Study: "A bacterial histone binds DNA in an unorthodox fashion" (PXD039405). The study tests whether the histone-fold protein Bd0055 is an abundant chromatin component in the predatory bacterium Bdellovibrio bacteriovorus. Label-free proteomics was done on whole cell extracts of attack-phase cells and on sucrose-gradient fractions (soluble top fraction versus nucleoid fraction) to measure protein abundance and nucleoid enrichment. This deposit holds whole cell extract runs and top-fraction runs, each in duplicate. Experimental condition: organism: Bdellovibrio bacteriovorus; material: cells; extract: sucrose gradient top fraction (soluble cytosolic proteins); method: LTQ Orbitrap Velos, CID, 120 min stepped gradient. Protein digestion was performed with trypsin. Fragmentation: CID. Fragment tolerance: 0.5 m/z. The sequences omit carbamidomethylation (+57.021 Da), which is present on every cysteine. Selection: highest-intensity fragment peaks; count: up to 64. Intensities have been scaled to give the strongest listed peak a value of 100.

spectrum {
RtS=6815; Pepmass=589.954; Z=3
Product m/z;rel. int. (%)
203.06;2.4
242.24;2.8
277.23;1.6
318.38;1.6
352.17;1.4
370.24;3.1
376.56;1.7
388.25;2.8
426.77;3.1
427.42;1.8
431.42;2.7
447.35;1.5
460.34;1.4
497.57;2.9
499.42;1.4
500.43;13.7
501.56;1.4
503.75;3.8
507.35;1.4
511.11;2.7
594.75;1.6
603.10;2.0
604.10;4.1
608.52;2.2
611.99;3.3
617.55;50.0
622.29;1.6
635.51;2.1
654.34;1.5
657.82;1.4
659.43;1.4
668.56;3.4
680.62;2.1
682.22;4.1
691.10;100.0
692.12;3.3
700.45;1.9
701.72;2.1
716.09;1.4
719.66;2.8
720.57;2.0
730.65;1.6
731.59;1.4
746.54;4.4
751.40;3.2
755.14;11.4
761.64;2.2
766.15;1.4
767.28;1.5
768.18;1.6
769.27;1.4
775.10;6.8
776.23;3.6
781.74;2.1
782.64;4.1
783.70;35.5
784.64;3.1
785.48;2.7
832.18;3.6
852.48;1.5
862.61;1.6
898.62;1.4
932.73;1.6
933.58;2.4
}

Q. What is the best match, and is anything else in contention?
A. DSGQFSFFTAHPGITR
Confidence: high

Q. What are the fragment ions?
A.
ion	m/z
b2+	203.06
b4+	388.25
y8++	426.77
y9++ or b9-H2O++	500.43
y11++	617.55
y12++	691.10
y13++	755.14
y14++	783.70

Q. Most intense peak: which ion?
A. That's y12++ at m/z 691.10, in other words the last 12 residues (FSFFTAHPGITR), charge 2+.

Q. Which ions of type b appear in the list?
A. b2 and b4.

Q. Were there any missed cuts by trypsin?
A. Count: 0.